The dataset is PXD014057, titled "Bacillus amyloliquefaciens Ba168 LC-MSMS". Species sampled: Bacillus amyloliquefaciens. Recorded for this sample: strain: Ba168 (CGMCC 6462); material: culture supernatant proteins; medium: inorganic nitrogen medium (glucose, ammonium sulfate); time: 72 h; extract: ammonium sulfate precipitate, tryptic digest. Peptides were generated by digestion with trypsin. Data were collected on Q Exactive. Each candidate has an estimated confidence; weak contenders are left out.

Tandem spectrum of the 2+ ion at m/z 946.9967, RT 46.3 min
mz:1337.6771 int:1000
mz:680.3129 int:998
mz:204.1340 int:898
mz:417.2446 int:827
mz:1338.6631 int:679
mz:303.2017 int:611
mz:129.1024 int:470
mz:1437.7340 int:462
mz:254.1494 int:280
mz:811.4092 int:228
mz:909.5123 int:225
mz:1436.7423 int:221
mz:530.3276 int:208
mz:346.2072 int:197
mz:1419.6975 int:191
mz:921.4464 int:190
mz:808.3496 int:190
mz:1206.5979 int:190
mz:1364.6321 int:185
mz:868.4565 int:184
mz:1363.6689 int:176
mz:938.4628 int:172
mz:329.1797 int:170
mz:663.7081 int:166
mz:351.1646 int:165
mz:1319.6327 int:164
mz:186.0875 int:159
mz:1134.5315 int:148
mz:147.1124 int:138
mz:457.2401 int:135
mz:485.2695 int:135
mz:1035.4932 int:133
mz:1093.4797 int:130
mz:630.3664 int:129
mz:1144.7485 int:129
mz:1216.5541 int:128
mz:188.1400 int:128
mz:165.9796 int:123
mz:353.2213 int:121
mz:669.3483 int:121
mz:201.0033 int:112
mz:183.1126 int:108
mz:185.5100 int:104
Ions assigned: y12 1337.6771, y2 204.1340, y4 417.2446, y3 303.2017, y1-H2O 129.1024, b3-H2O 254.1494, y15^2 811.4092, y8 909.5123, y13 1436.7423, y5 530.3276, b13 1363.6689, b4 329.1797, int. GQ 186.0875, y1 147.1124, b5 457.2401, y12^2 669.3483
Leading candidate: ASIGQVGNEQHELINVGK - 0.99
Modifications: none
Chemical formula: C80H133N25O28
Calculated mass: 1891.9752 Da
Error: +1.9 ppm
Bonds covered: 10 of 17
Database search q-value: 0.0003
Observed mass: 1891.979 Da
Order not shown by the fragments: A1-I3, G7-Q10, H11-L13